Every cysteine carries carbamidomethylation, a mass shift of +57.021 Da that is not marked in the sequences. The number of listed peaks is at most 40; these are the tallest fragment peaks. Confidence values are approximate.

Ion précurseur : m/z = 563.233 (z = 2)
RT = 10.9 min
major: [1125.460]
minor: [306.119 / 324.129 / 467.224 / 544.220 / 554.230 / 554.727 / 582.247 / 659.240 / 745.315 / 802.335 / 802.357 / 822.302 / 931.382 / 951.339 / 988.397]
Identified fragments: b3-H2O (306.12), b3 (324.13), y3 (467.22), prec-H2O++ (554.23), prec-H2O++ isotope (554.73), y4 (582.25), b6 (659.24), y5 (745.32), y6 (802.34), b7 (822.30), y7 (931.38), b8 (951.34), y8 (988.40), prec (1125.46)
Peptide: HGEGYDYER
Confidence: 0.99
Modified residues: none
Theoretical neutral mass: 1124.4523 Da
Cleavages seen: 8 of 8
Cleavage: one end was not made by the enzyme
Order taken from the database: none

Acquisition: Sample from Caulobacter vibrioides NA1000. Sample conditions: strain: NA1000; medium: PYE. The digest was prepared with trypsin. Instrument = timsTOF Pro.